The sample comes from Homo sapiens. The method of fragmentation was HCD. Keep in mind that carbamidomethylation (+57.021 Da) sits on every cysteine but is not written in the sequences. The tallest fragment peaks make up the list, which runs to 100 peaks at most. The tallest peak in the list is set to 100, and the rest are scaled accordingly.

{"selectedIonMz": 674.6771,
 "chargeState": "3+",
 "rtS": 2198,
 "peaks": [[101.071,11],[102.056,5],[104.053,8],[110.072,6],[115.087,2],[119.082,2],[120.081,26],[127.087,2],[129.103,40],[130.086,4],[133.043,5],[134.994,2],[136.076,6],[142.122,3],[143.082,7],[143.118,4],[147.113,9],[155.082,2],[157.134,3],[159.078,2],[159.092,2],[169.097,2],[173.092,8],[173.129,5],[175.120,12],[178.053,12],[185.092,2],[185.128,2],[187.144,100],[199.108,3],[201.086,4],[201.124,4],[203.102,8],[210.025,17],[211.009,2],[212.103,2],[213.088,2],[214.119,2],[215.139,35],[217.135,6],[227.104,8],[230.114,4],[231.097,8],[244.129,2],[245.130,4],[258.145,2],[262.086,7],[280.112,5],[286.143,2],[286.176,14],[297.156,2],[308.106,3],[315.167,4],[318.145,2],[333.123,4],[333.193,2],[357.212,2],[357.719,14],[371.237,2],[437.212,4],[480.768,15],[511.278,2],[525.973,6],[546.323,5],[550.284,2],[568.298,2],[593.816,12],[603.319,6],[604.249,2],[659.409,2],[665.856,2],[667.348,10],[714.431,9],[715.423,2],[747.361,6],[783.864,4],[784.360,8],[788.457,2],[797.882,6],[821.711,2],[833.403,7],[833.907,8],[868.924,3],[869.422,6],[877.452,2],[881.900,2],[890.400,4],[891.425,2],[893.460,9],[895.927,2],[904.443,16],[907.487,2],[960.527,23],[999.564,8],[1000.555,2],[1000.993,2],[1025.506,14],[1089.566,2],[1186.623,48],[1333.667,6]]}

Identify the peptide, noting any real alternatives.
TIAAATCFPEPFINEGKR (0.99)

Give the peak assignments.
y1 at 175.12 | y5 at 603.32 | y8 at 960.53 | y8^2 at 480.77 | y9 at 1089.57 | y10 at 1186.62 | y10^2 at 593.82 | y11^2 at 667.35 | y12^2 at 747.36 | y13^2 at 797.88 | y14^2 at 833.40 | y15^2 at 868.92 | y16^2 at 904.44 | b2 at 215.14 | b3 at 286.18 | b4 at 357.21 | y16-NH3^2 at 895.93 | b6-H2O at 511.28 | a2 at 187.14 | int(AA-CO) at 115.09 | int(AA) at 143.08 | int(AT-H2O) at 155.08 | int(IA-CO) at 157.13 | int(AT) at 173.09 | int(IA) at 185.13 | int(PE-CO) at 199.11 | int(AAA) at 214.12 | int(FP-CO) at 217.14 | int(PE) at 227.10 | int(AAT) at 244.13 | int(FP) at 245.13 | int(TC) at 262.09 | int(CF-CO) at 280.11 | int(EGK-H2O) at 297.16 | int(CF) at 308.11 | int(EGK) at 315.17 | int(ATC) at 333.12 | E immonium at 102.06 | F immonium at 120.08 | C(cam) immonium at 133.04 | y14^2 13C at 833.91

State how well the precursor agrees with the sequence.
Error in ppm: +2.7 (calculated m/z 674.6753).

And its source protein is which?
ATP-dependent RNA helicase A (DHX9, Q08211), residues 882 to 899.

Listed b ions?
b2, b3 and b4.

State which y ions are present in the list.
y1, y5, y8, y9, y10, y11, y12, y13, y14, y15 and y16.